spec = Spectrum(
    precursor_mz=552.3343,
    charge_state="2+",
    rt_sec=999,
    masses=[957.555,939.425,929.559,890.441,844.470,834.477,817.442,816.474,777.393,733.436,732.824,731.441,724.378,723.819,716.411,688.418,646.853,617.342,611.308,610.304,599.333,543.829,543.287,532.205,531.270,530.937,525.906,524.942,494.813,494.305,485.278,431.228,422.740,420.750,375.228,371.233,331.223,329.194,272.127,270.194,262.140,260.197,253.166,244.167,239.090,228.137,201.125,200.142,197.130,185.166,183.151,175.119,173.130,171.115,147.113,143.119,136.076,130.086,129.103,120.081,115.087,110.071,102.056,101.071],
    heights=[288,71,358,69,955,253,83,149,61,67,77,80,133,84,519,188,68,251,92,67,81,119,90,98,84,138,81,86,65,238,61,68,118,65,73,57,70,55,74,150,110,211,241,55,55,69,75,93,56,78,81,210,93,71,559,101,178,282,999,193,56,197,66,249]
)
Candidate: LRPYSVQIK
Confidence: 0.98
Modified residues: none; Share of listed intensity explained: 63%; Bond coverage: 5 of 8; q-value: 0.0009; From protein: YkgJ family cysteine cluster protein (MMP1117, Q6LY74); Protein positions: 90-98; Taxon: Methanococcus maripaludis; Residues whose order the peaks leave open: L1-R2, P3-S5
Explained peaks: imm Q at 101.071; y1-H2O at 129.103; y1-NH3 at 130.086; imm Y at 136.076; y1 at 147.113; int. VQ-CO at 200.142; int. VQ at 228.137; y4++ at 244.167; b2-NH3 at 253.166; y2 at 260.197; b2 at 270.194; y3-NH3 at 371.233; b7++ at 422.740; b5-H2O at 599.333; b5 at 617.342; a6 at 688.418; b6 at 716.411; a7 at 816.474; y7-NH3 at 817.442; y7 at 834.477; b7 at 844.470; a8 at 929.559; b8 at 957.555

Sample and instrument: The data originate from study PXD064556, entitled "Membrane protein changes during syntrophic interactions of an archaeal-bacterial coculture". Species listed for the study: Nitratidesulfovibrio vulgaris str. Hildenborough and Methanococcus maripaludis S2. Sample details: treatment: monoculture; material: whole cells; medium: CCMA medium, anaerobic, 37 °C; time: stationary phase. Protein cleavage by trypsin. Setup: Orbitrap Exploris 480, HCD.